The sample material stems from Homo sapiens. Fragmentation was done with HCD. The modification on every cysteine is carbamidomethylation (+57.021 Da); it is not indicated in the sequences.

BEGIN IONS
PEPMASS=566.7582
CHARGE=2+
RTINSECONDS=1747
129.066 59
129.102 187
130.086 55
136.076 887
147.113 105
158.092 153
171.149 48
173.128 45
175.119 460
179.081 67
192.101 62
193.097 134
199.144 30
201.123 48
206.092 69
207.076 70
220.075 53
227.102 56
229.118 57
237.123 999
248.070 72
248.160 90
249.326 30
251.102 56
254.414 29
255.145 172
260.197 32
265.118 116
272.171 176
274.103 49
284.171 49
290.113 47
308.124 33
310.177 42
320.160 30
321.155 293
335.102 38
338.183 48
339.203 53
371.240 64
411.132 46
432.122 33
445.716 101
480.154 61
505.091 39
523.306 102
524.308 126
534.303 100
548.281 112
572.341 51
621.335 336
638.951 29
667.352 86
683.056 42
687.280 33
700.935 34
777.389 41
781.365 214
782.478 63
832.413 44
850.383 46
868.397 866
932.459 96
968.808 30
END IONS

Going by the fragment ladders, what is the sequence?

Neutral mass 1131.502 Da (precursor m/z 566.7582, 2+).

Beginning at water plus a proton (19.018), read the y ions from the C-terminus:
y1 175.119: +156.101 = R
y2 272.171: +97.052 = P
y3 371.240: +99.069 = V
y4 534.303: +163.063 = Y
y5 621.335: +87.032 = S
y6 781.365: +160.030 = C(+57.02)
y7 868.397: +87.032 = S
Between the last y ion and the whole peptide (MH+): 264.11 = a mass that would fit T + Y

Partial sequence: <gap 264.11>SCSYVPR.

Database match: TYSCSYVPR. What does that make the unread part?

264.11 Da is TY, whose residues add up to 264.111.
Total: 1131.502 Da calculated, 1131.502 Da from the precursor.

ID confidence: 0.99
Ion assignments: 237.123 [a2] | 136.076 [immonium Y] | 868.397 [y7] | 175.119 [y1] | 621.335 [y5] | 781.365 [y6] | 272.171 [y2] | 255.145 [y2-NH3] | 158.092 [y1-NH3] | 265.118 [b2] | 534.303 [y4] | 248.070 [SC internal] | 371.240 [y3] | 251.102 [YS internal] | 220.075 [SC-CO internal] | 411.132 [YSC internal] | 850.383 [y7-H2O] | 335.102 [SCS internal]